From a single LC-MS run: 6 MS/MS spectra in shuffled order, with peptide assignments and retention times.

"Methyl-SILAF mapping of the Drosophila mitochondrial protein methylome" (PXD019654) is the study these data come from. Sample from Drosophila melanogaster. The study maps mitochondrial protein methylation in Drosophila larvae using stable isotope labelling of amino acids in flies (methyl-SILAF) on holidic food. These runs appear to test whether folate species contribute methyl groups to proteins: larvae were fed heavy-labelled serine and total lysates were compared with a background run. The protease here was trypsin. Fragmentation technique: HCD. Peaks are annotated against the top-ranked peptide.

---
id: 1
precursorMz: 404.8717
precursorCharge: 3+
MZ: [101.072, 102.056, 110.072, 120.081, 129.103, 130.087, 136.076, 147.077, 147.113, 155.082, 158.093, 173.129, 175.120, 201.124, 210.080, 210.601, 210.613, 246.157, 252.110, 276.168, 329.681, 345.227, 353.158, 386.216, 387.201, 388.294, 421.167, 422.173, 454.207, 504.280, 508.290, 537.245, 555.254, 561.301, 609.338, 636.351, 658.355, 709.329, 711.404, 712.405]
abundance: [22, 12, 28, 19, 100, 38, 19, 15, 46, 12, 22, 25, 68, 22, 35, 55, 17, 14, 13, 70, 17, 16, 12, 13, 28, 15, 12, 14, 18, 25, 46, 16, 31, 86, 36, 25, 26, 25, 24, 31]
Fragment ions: 102.06 -> imm E, 110.07 -> imm H, 158.09 -> y1-NH3, 175.12 -> y1, 276.17 -> y2, 329.68 -> y6++, 353.16 -> internal THN, 387.20 -> y3-H2O, 454.21 -> b4, 504.28 -> y4, 537.25 -> b5-H2O, 555.25 -> b5, 561.30 -> y5, 658.36 -> y6, 709.33 -> b7
Peptide matches:
* TTHNTPGVETR 99%
Elution time: 40.5 minutes

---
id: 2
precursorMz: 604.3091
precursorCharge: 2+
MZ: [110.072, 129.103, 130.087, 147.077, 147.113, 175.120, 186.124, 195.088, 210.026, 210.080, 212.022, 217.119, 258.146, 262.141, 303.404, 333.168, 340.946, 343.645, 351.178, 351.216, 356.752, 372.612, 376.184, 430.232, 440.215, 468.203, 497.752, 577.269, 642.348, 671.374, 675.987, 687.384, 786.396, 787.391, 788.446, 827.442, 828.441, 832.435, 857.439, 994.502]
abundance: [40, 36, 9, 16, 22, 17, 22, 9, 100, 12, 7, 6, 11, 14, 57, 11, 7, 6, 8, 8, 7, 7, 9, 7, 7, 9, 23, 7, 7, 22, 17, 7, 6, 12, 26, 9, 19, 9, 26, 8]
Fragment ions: 110.07 -> imm H, 129.10 -> y1-H2O, 130.09 -> y1-NH3, 147.11 -> y1, 186.12 -> a2, 262.14 -> y2, 333.17 -> b3-H2O, 351.18 -> b3, 376.18 -> y3, 497.75 -> y9++, 671.37 -> y6, 832.44 -> b8, 857.44 -> y8, 994.50 -> y9
Peptide matches:
* NVHGEPVVNDK 99%
Elution time: 45.2 minutes

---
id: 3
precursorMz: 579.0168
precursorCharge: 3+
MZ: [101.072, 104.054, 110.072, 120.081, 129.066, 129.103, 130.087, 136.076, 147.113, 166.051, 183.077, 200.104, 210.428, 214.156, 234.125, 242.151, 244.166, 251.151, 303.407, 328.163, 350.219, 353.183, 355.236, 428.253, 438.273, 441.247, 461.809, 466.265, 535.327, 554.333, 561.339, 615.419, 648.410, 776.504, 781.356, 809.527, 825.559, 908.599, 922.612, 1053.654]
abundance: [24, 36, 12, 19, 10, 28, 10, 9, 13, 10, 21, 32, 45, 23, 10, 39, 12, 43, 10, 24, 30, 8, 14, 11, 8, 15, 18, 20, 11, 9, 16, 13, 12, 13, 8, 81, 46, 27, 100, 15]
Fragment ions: 101.07 -> imm Q, 104.05 -> imm M, 129.10 -> y1-H2O, 130.09 -> y1-NH3, 147.11 -> y1, 183.08 -> b2-NH3, 200.10 -> b2, 328.16 -> b3, 355.24 -> internal QIL, 438.27 -> internal PIVQ, 441.25 -> b4, 461.81 -> y8++, 535.33 -> internal PPIVQ, 554.33 -> b5, 615.42 -> y5, 648.41 -> internal PPIVQI, 825.56 -> y7, 922.61 -> y8, 1053.65 -> y9
Peptide matches:
* AQQILQMPPIVQIKK 99%
Elution time: 111.7 minutes

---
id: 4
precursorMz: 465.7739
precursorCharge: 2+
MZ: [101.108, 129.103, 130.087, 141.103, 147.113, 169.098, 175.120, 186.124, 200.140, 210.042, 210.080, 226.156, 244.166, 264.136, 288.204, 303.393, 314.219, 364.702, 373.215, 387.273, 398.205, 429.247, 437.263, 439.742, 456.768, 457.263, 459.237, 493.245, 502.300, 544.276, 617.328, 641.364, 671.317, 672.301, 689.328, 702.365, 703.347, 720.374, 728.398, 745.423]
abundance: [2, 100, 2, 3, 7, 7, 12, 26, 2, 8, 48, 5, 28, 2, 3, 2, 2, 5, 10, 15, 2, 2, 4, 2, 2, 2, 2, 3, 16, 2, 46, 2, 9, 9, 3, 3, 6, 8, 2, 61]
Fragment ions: 101.11 -> imm K, 169.10 -> b2-NH3, 175.12 -> y1, 186.12 -> b2, 288.20 -> y2, 314.22 -> b3, 364.70 -> y6-NH3++, 373.22 -> y6++, 387.27 -> y3, 429.25 -> b4, 437.26 -> y7++, 456.77 -> prec-H2O++, 457.26 -> prec-NH3++, 502.30 -> y4, 544.28 -> b5, 617.33 -> y5, 728.40 -> y6-NH3, 745.42 -> y6
Peptide matches:
* GKKDDVLR 99%
Elution time: 36.8 minutes

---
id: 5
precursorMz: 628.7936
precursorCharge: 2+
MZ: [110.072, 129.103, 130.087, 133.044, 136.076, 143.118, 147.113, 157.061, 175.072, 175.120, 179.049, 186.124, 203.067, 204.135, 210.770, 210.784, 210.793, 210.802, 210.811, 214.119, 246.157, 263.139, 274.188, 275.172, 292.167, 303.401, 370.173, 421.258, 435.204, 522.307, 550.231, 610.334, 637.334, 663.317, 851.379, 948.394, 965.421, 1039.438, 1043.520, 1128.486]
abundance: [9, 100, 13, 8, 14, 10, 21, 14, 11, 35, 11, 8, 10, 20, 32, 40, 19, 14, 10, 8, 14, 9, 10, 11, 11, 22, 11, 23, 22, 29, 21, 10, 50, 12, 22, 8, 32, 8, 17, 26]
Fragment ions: 129.10 -> y1-H2O, 130.09 -> y1-NH3, 133.04 -> imm C(cam), 136.08 -> imm Y, 147.11 -> y1, 186.12 -> y2-H2O, 204.14 -> y2, 275.17 -> y3, 292.17 -> b2, 435.20 -> y4, 550.23 -> y5, 663.32 -> y6, 851.38 -> y8, 948.39 -> y9-NH3, 965.42 -> y9, 1128.49 -> y10
Peptide matches:
* KYNGMIDC(+57.02)AGK 99%
Elution time: 55.8 minutes

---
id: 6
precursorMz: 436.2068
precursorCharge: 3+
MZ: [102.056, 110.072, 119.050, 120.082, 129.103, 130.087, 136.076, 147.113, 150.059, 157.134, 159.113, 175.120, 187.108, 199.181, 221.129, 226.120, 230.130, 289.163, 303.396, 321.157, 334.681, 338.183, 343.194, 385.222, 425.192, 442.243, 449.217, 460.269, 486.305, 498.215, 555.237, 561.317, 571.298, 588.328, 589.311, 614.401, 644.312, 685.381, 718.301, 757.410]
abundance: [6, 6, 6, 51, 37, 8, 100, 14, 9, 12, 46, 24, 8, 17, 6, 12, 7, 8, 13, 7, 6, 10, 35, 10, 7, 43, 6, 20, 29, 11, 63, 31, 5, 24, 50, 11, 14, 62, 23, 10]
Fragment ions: 120.08 -> imm F, 136.08 -> imm Y, 175.12 -> y1, 321.16 -> y2-NH3, 338.18 -> y2, 385.22 -> b3, 442.24 -> b4, 498.22 -> y3, 555.24 -> y4, 561.32 -> a5, 571.30 -> b5-H2O, 589.31 -> b5, 718.30 -> y5
Peptide matches:
* RIDGFYGC(+57.02)YR 99%
Elution time: 77.3 minutes